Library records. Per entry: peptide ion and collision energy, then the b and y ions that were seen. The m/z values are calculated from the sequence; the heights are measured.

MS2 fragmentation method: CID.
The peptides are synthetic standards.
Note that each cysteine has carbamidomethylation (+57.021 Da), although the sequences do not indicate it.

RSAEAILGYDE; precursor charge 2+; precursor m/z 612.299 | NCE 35
263.0874 <43> y2
371.2163 <2> b7²⁺
399.7271 <5> b8²⁺
426.1507 <10> y3
444.2201 <5> b4
481.2587 <16> b9²⁺
483.1722 <51> y4
515.2573 <13> b5
538.7722 <22> b10²⁺
596.2562 <69> y5
628.3413 <85> b6
709.3403 <10> y6
741.4254 <100> b7
780.3774 <4> y7
798.4468 <27> b8
909.4200 <2> y8
961.5101 <84> b9
1076.5371 <18> b10

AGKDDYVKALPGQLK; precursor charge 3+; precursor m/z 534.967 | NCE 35
186.5975 <2> b4²⁺
257.1608 <2> b3
260.1969 <4> y2
271.6685 <12> y5²⁺
328.2105 <2> y6²⁺
372.1878 <9> b4
388.2554 <1> y3
427.7766 <29> y8²⁺
439.2243 <9> b8²⁺
445.2769 <6> y4
474.7429 <35> b9²⁺
477.3108 <6> y9²⁺
487.2147 <34> b5
542.3297 <100> y5
558.8424 <22> y10²⁺
579.8113 <1> b11²⁺
608.3220 <4> b12²⁺
616.3559 <13> y11²⁺
650.2780 <15> b6
655.4138 <30> y6
672.3513 <17> b13²⁺
673.8694 <29> y12²⁺
726.4509 <69> y7
728.8934 <12> b14²⁺
737.9169 <9> y13²⁺
749.3464 <55> b7
766.4276 <16> y14²⁺
854.5458 <13> y8
877.4414 <11> b8
948.4785 <2> b9
1061.5626 <4> b10

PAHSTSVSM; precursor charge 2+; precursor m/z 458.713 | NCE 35
150.0583 <31> y1
169.0972 <1> b2
237.0903 <100> y2
306.1561 <5> b3
336.1588 <7> y3
340.6718 <10> b7²⁺
384.1878 <52> b8²⁺
393.1881 <11> b4
410.1869 <2> y8²⁺
423.1908 <9> y4
494.2358 <8> b5
524.2385 <4> y5
581.2678 <15> b6
611.2705 <4> y6
680.3362 <94> b7
748.3294 <2> y7
767.3682 <59> b8
819.3665 <2> y8

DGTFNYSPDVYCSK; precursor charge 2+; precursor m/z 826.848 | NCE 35
274.1034 <2> b3
394.1755 <10> y3
421.1718 <1> b4
535.2147 <4> b5
557.2388 <36> y4
656.3073 <7> y5
690.3005 <10> y11²⁺
698.2780 <20> b6
740.8243 <3> y12²⁺
769.3350 <6> y13²⁺
771.3342 <2> y6
785.3101 <13> b7
868.3869 <71> y7
955.4189 <100> y8
997.3898 <2> b9
1096.4581 <14> b10
1118.4823 <33> y9
1232.5253 <24> y10
1259.5215 <4> b11
1379.5936 <3> y11
1419.5521 <2> b12

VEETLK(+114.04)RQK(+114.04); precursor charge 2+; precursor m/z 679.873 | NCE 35
229.1183 <27> b2
261.1557 <29> y1
358.1609 <8> b3
394.2303 <13> y4²⁺
459.2086 <13> b4
485.7694 <10> b7²⁺
501.2962 <45> y6²⁺
545.3154 <100> y3
549.7988 <12> b8²⁺
565.8174 <95> y7²⁺
572.2926 <10> b5
630.3387 <18> y8²⁺
787.4533 <62> y4
814.4305 <21> b6
900.5374 <25> y5
970.5316 <28> b7
1001.5850 <42> y6
1098.5902 <74> b8
1130.6277 <4> y7

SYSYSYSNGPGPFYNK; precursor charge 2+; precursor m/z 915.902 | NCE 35
261.1557 <5> y2
338.1347 <9> b3
424.2191 <26> y3
501.1980 <7> b4
571.2875 <6> y4
588.2300 <8> b5
622.2908 <6> y11²⁺
665.8068 <8> y12²⁺
668.3402 <22> y5
725.3617 <5> y6
747.3384 <24> y13²⁺
751.2933 <12> b6
790.8544 <68> y14²⁺
822.4145 <48> y7
838.3254 <4> b7
872.3861 <9> y15²⁺
879.4359 <80> y8
952.3683 <12> b8
993.4789 <36> y9
1009.3898 <10> b9
1080.5109 <98> y10
1163.4640 <4> b11
1243.5742 <52> y11
1330.6062 <100> y12
1407.5852 <12> b13
1493.6696 <7> y13
1570.6486 <12> b14
1580.7015 <5> y14
1684.6914 <11> b15

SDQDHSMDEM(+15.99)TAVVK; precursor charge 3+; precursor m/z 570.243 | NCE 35
203.0663 <15> b2
246.1812 <16> y2
259.1708 <3> y5²⁺
331.1248 <3> b3
332.6885 <5> y6²⁺
345.2496 <14> y3
397.2098 <12> y7²⁺
401.1452 <7> b7²⁺
416.2867 <19> y4
446.1518 <7> b4
454.7233 <12> y8²⁺
458.6587 <36> b8²⁺
517.3344 <51> y5
520.2436 <5> y9²⁺
523.1800 <19> b9²⁺
563.7596 <11> y10²⁺
583.2107 <5> b5
596.6977 <30> b10²⁺
632.2890 <9> y11²⁺
647.2216 <14> b11²⁺
664.3698 <39> y6
670.2427 <5> b6
682.7401 <19> b12²⁺
689.8025 <34> y12²⁺
732.2743 <43> b13²⁺
753.8318 <100> y13²⁺
781.8085 <35> b14²⁺
793.4124 <20> y7
801.2832 <18> b7
811.3453 <15> y14²⁺
908.4393 <18> y8
916.3101 <22> b8
1045.3528 <7> b9

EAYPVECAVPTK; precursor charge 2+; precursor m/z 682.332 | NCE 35
201.0870 <1> b2
248.1605 <3> y2
345.2133 <82> y3
364.1503 <12> b3
444.2816 <11> y4
500.7602 <52> y9²⁺
515.3188 <3> y5
560.2715 <2> b5
582.2919 <39> y10²⁺
675.3494 <7> y6
804.3920 <16> y7
903.4604 <6> y8
920.3818 <8> b8
1000.5132 <100> y9
1019.4503 <62> b9
1163.5765 <5> y10
1217.5507 <2> b11